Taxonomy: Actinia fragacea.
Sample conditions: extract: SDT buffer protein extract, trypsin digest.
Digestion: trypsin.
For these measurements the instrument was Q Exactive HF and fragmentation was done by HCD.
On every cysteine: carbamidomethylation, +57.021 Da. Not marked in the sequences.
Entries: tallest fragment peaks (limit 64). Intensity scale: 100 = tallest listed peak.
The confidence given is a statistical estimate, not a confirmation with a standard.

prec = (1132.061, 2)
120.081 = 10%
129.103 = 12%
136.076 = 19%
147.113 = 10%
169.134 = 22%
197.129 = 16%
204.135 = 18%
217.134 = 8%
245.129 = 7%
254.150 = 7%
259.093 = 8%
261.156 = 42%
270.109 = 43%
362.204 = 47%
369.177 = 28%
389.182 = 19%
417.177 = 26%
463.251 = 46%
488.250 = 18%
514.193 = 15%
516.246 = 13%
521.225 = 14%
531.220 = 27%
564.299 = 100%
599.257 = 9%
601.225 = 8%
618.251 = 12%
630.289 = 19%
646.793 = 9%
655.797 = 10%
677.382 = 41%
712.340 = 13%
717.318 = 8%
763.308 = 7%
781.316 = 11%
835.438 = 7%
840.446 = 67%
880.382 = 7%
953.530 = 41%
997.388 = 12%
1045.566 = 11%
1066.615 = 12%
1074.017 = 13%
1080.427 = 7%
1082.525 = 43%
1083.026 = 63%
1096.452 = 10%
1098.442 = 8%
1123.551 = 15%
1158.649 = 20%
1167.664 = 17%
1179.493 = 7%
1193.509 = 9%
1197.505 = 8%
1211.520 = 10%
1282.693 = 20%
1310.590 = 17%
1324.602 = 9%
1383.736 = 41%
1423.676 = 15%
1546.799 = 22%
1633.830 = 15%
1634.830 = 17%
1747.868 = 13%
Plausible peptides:
- VPGDFNSYTDTIIYITTTGGK (prob. 99%)
Calculated mass: 2262.1056 Da
Explained intensity: 82%
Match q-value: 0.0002
Protein: FAD-linked oxidoreductase DDB_G0289697-like (LOC116302398, A0A6P8IKQ8)
Residues: 334-354
Explained peaks: {"y6": 564.299, "y8": 840.446, "y20^2 M+1": 1083.026, "y4": 362.204, "y5": 463.251, "y20^2": 1082.525, "internal PGD": 270.109, "y3": 261.156, "y9": 953.530, "y7": 677.382, "y13": 1383.736, "b4": 369.177, "internal PGDFN": 531.220, "internal PGDF": 417.177, "y14": 1546.799, "a2": 169.134, "y12": 1282.693, "immonium Y": 136.076, "b6": 630.289, "a5": 488.250, "y2": 204.135, "y11": 1167.664, "b12": 1310.590, "y15 M+1": 1634.830, "b2": 197.129, "parent-17^2": 1123.551, "b13": 1423.676, "y15": 1633.830, "b5": 516.246, "y20-17^2": 1074.017, "y16": 1747.868, "y10": 1066.615, "y1-18": 129.103, "internal PGDFNS": 618.251, "immonium F": 120.081, "y1": 147.113, "b10": 1096.452, "b7": 717.318, "b11": 1197.505, "b11-18": 1179.493, "b8": 880.382, "b3": 254.150}